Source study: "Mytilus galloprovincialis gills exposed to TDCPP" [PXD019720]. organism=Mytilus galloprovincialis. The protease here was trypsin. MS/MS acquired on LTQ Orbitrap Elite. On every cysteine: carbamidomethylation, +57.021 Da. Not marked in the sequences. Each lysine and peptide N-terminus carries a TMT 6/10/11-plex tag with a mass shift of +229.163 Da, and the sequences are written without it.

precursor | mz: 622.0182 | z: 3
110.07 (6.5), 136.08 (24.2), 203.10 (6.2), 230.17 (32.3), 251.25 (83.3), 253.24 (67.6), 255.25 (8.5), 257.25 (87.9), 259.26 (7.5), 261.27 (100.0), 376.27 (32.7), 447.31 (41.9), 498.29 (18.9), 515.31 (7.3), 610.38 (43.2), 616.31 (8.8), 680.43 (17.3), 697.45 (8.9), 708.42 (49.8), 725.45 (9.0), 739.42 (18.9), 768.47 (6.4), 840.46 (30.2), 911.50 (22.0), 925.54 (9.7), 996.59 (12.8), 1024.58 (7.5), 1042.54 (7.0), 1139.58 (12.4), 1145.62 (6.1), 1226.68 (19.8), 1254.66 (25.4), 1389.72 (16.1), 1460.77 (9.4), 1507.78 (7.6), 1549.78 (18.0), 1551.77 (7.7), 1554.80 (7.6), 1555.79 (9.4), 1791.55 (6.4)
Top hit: ERPLPMATEYAK (prob. 0.99)
Mods: only the fixed ones | Monoisotopic mass: 1863.0330 Da | Taxon: Mytilus galloprovincialis | Precursor neutral mass: 1863.033 Da | Stretches of unproven order: E1-R2, P3-L4
Annotated peaks: 708.42 is b4-NH3, 610.38 is y3, 447.31 is y2, 376.27 is y1, 230.17 is cleaved tag, 840.46 is y5, 1254.66 is b9, 136.08 is immonium Y, 911.50 is y6, 498.29 is b2-NH3, 739.42 is y4, 996.59 is a7, 1139.58 is y8, 725.45 is b4, 697.45 is a4, 1024.58 is b7, 515.31 is b2, 1042.54 is y7